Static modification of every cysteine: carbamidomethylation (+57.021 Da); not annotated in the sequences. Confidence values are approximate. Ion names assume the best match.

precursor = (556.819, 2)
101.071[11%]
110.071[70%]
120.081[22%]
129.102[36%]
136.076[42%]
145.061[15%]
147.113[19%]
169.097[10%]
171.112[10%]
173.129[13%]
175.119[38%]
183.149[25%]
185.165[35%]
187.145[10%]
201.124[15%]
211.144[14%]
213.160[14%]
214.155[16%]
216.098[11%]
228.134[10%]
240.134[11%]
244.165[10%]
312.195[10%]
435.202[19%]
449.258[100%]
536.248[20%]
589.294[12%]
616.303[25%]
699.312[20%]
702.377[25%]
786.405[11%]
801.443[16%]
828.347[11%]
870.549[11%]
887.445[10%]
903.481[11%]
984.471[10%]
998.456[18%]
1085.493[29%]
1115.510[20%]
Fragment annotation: {"175.119": "y1", "589.294": "y5", "702.377": "y6", "801.443": "y7", "312.195": "b3", "449.258": "y8-NH3++", "171.112": "a2"}
Shortlist:
* TPLVIAVEDR, probability 0.90
Monoisotopic mass: 1111.6237 Da
Matched intensity: 25%
Bond coverage: 4 of 9
Precursor neutral mass: 1111.623 Da

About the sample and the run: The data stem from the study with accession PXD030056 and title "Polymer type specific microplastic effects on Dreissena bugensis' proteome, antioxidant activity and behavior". Organism of origin: Dreissena rostriformis bugensis. Sample details: material: digestive gland. Proteolysis was carried out with trypsin. MS/MS acquired on Q Exactive HF-X.